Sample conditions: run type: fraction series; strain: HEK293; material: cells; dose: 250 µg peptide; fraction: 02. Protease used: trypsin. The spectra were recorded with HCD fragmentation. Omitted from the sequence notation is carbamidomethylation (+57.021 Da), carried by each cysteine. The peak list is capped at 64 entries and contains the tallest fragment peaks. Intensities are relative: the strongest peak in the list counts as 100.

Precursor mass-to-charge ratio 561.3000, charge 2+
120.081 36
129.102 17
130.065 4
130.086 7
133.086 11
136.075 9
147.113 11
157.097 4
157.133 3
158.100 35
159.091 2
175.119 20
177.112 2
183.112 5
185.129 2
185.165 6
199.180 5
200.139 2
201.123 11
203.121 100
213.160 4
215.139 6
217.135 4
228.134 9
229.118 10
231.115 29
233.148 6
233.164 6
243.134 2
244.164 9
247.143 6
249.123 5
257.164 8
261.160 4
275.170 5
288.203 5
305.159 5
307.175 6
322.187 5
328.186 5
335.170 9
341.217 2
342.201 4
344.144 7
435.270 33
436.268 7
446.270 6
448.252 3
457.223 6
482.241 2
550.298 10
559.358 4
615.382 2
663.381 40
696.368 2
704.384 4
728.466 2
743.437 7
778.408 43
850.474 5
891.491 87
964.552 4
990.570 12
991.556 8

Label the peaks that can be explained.
y1 = 175.119, y2 = 322.187, y3 = 435.270, y4 = 550.298, y5 = 663.381, y6 = 778.408, y7 = 891.491, b2 = 231.115, y2-NH3 = 305.159, a2 = 203.121, internal-VL-CO = 185.165, internal-LD-CO = 201.123, internal-VL = 213.160, internal-LD = 229.118, internal-LF-CO = 233.164, internal-LF = 261.160, internal-VLD = 328.186, internal-LDL = 342.201, internal-DLD = 344.144, immonium F = 120.081

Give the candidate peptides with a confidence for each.
MVLDLDLFR
Conf.: 99%